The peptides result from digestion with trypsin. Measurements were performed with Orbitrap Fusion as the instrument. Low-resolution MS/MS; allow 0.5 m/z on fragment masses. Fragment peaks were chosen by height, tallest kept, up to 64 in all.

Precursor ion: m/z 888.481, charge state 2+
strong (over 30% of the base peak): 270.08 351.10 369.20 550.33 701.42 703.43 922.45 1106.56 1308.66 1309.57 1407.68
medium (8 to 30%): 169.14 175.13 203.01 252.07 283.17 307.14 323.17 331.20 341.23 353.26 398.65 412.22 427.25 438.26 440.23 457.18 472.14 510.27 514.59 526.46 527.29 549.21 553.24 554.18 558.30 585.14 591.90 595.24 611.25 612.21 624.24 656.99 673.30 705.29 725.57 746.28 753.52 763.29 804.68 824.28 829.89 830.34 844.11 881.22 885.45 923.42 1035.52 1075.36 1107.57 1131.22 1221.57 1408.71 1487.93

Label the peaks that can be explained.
{"175.13": "y1 +R", "595.24": "y5", "922.45": "y8 +TLL", "1035.52": "y9 +I", "1106.56": "y10 +A", "1221.57": "y11 +D", "611.25": "y11²⁺", "1308.66": "y12 +S", "1407.68": "y13 +V", "804.68": "y15²⁺ +TV", "169.14": "b2 +PA", "270.08": "b3 +T", "369.20": "b4 +V", "252.07": "b3-H2O", "351.10": "b4-H2O", "341.23": "a4", "440.23": "a5", "527.29": "a6", "923.42": "y8 iso1", "1107.57": "y10 iso1", "1309.57": "y12 iso1", "1408.71": "y13 iso1"}

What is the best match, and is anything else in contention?
PATVVSDAITLLSEGFR - near certain, 99%